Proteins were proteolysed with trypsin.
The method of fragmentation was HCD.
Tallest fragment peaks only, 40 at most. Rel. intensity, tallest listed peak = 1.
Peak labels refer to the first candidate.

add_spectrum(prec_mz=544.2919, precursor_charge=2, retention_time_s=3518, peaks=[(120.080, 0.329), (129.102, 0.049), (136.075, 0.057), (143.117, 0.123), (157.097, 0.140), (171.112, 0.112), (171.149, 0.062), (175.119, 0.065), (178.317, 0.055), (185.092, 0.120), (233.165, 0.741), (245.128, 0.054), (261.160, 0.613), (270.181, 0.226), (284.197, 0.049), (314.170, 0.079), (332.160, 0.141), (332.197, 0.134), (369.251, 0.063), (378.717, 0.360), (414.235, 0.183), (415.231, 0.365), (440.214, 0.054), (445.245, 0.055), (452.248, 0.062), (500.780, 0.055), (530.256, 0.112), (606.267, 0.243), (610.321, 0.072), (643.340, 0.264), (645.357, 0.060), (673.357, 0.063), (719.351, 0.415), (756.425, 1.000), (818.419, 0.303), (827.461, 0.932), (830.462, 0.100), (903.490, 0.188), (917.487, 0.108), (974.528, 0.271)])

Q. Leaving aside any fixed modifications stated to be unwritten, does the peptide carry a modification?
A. No, there is none to report.

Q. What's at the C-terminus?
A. Lysine, i.e. K.

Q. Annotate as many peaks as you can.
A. 120.08 [imm F] | 129.10 [y1-H2O] | 157.10 [a2] | 185.09 [b2] | 332.16 [b3] | 378.72 [y7(2+)] | 415.23 [y4] | 440.21 [internal-LDPN] | 445.25 [b4] | 452.25 [y8(2+)] | 500.78 [y9(2+)] | 530.26 [y5] | 643.34 [y6] | 645.36 [a6] | 673.36 [b6] | 756.43 [y7] | 903.49 [y8]

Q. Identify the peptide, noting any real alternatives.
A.
1. SPFLLDPNGK | 0.99